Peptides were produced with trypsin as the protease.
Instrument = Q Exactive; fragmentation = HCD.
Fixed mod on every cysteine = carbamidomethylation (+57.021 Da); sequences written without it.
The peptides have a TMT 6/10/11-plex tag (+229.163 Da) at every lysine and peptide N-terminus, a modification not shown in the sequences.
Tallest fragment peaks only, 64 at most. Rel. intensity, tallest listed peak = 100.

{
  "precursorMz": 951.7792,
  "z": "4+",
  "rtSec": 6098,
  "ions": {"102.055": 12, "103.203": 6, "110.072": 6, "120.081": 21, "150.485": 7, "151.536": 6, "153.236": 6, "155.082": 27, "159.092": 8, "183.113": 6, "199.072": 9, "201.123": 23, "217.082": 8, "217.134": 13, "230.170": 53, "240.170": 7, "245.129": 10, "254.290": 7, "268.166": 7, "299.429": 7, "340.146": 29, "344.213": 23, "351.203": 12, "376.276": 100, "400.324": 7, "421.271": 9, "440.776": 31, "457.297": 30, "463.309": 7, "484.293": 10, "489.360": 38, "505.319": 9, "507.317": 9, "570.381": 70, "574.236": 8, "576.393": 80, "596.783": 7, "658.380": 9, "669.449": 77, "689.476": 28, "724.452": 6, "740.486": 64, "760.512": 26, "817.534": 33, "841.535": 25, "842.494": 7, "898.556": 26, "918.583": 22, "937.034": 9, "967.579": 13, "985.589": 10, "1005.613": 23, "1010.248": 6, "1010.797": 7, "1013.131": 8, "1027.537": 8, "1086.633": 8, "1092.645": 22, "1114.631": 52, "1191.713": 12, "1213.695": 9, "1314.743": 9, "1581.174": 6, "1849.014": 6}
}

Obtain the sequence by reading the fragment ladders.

The neutral mass is 3803.088 Da for the 4+ precursor at m/z 951.7792.

y ions, from the C-terminus, starting at water plus a proton (19.018):
y1 376.276: +357.258 = K(+229.16)
y2 489.360: +113.084 = L/I
y3 576.393: +87.033 = S
y4 689.476: +113.083 = L/I
y5 760.512: +71.036 = A
y6 817.534: +57.022 = G
y7 918.583: +101.049 = T
y8 1005.613: +87.030 = S
y9 1092.645: +87.032 = S
y10 1191.713: +99.068 = V
Interval from the last y ion to the full peptide (MH+): 2612.38 = an unassigned stretch

Here is the b series, read from the N-terminus and starting from a proton (1.007):
b1 344.213: +343.206 = N with the terminal +229.16
b2 457.297: +113.084 = L/I
b3 570.381: +113.084 = L/I
b4 669.449: +99.068 = V
b5 740.486: +71.037 = A
b6 841.535: +101.049 = T
b7 898.556: +57.021 = G
b8 985.589: +87.033 = S
b9 1114.631: +129.042 = E
b10 1213.695: +99.064 = V
b11 1314.743: +101.048 = T

Joining the ladders at b 1314.743 and y 1191.713: 1298.65 = an unassigned stretch

Reading, N- to C-terminus: NLLVATGSEVT<gap 1298.65>VSSTGALSLK (unresolved stretches are given as masses). Leu and Ile weigh the same, so both are written L.

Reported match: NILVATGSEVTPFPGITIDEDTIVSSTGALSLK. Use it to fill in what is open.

- PFPGITIDEDTI: calculated 1298.639, observed 1298.65
Total: 3803.086 Da calculated, 3803.088 Da from the precursor.

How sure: very strong, 99%
Annotated peaks: [(376.276, "y1"), (489.360, "y2"), (576.393, "y3"), (689.476, "y4"), (760.512, "y5"), (817.534, "y6"), (918.583, "y7"), (1005.613, "y8"), (1092.645, "y9"), (1191.713, "y10"), (344.213, "b1"), (457.297, "b2"), (570.381, "b3"), (669.449, "b4"), (740.486, "b5"), (841.535, "b6"), (898.556, "b7"), (985.589, "b8"), (1114.631, "b9"), (1213.695, "b10"), (1314.743, "b11"), (967.579, "b8-H2O"), (1086.633, "a9"), (155.082, "int. PG"), (183.113, "int. VT-H2O"), (199.072, "int. SE-H2O"), (201.123, "int. VT"), (217.082, "int. SE"), (217.134, "int. PF-CO"), (245.129, "int. PF"), (268.166, "int. PGI"), (102.055, "E immonium"), (120.081, "F immonium"), (230.170, "cleaved tag")]